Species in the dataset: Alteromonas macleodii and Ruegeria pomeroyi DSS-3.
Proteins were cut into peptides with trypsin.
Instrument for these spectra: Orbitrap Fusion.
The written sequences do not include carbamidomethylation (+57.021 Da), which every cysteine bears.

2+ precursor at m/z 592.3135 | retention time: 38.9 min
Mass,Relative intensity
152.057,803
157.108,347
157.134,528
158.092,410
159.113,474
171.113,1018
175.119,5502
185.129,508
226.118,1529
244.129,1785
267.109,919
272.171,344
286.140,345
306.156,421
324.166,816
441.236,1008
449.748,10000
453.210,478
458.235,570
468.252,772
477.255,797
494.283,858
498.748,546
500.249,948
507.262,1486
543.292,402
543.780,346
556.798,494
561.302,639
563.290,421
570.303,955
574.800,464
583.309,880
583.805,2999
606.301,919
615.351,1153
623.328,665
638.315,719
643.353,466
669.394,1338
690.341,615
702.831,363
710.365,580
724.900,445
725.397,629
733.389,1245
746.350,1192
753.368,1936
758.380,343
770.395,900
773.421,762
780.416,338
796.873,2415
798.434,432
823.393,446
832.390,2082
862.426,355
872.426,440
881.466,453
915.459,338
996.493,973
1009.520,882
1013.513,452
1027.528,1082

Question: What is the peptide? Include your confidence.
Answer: AVDKFEYRR
Chance of being right: 99%

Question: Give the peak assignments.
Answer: 157.108 = y1-H2O+ | 158.092 = y1-NH3+ | 171.113 = b2+ | 175.119 = y1+ | 244.129 = internal DK | 286.140 = b3+ | 441.236 = y6-NH3++ | 449.748 = y6++ | 477.255 = y3-NH3+ | 494.283 = y3+ | 498.748 = y7-NH3++ | 507.262 = y7++ | 543.292 = b5-H2O+ | 556.798 = y8++ | 561.302 = b5+ | 583.309 = prec-H2O++ | 583.805 = prec-NH3++ | 606.301 = y4-NH3+ | 623.328 = y4+ | 690.341 = b6+ | 753.368 = y5-NH3+ | 770.395 = y5+ | 881.466 = y6-NH3+ | 996.493 = y7-NH3+ | 1009.520 = b8+ | 1013.513 = y7+

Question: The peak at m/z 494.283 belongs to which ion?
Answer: Ion y3+ is the peak at m/z 494.283: the last 3 residues (YRR), charge 1+.

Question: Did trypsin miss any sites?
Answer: The missed-cleavage count is 2, with no cut after K4 and R8.

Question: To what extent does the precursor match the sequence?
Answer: The calculated m/z is 592.3146, so the error is -1.8 ppm.